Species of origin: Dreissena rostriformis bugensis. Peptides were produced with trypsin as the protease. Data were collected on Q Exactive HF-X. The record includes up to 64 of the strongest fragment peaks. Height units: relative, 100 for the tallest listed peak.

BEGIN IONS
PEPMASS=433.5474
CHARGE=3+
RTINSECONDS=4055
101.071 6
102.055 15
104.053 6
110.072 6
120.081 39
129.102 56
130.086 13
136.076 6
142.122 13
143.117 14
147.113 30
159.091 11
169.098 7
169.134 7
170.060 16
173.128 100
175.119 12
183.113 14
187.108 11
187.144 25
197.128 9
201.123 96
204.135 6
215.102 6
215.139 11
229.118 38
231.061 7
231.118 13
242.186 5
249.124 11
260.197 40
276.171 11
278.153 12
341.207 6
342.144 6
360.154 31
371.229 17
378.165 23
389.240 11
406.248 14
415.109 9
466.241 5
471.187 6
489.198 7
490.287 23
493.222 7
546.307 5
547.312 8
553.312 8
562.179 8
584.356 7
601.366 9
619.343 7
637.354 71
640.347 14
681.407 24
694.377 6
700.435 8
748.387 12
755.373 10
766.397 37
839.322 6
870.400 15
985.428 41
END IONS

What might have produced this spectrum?
* ITVDDDSFKMK (confidence 99%)

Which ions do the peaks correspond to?
129.102 (y(1)-H2O), 985.428 (y(8)), 120.081 (immonium F), 147.113 (y(1)), 187.144 (a(2)), 870.400 (y(7)), 640.347 (y(5)), 406.248 (y(3)), 130.086 (y(1)-NH3), 278.153 (y(2)), 215.139 (b(2)), 755.373 (y(6)), 197.128 (b(2)-H2O), 553.312 (y(4)), 493.222 (y(8)++), 104.053 (immonium M)

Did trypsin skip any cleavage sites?
After K9; 1 in total.

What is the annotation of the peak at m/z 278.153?
The annotation at m/z 278.153 is y(2), which stands for the last 2 residues (MK), charge 1+.